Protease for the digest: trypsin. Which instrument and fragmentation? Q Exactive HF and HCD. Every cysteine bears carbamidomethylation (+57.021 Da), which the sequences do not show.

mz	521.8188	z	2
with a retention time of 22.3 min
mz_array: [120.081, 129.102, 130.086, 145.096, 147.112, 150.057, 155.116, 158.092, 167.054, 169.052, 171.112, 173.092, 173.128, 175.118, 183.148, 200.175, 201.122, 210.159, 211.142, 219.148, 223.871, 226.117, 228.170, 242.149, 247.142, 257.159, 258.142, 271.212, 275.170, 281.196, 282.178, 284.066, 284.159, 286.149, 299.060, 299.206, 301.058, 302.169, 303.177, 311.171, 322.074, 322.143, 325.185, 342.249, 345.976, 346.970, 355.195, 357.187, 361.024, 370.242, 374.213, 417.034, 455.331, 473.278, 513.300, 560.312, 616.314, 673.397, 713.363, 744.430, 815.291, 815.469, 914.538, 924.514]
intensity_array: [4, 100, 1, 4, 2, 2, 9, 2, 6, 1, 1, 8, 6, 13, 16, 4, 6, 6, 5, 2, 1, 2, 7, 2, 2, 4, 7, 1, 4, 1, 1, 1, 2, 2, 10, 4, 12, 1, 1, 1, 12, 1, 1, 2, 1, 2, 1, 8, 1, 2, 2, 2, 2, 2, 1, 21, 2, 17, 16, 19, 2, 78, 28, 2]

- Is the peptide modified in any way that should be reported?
  No, there is none to report.

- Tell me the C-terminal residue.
  Arginine, symbol R.

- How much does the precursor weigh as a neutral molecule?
  1041.623 Da, obtained as 2 × (m/z − 1.00728).

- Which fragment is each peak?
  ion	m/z
y8	815.469
y9	914.538
y5	560.312
y7	744.430
y6	673.397
y1	175.118
y3-NH3	357.187
internal-SVA	258.142
b2	228.170
b2-H2O	210.159
internal-IS	201.122
internal-IS-CO	173.128
b2-NH3	211.142
a2	200.175
b3	299.206
y1-NH3	158.092
y4	473.278
a4	342.249
y3	374.213
b4	370.242
y2-NH3	286.149
internal-VAA	242.149
y2	303.177
b3-NH3	282.178
a3	271.212
internal-VA	171.112
b3-H2O	281.196

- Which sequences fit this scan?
  1. KVAAISVAQR (prob. 99%)

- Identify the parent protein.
  Probable ATP-dependent RNA helicase DHX40 (Dhx40, Q6PE54), residues 108 to 117.

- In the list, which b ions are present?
  b2, b3 and b4.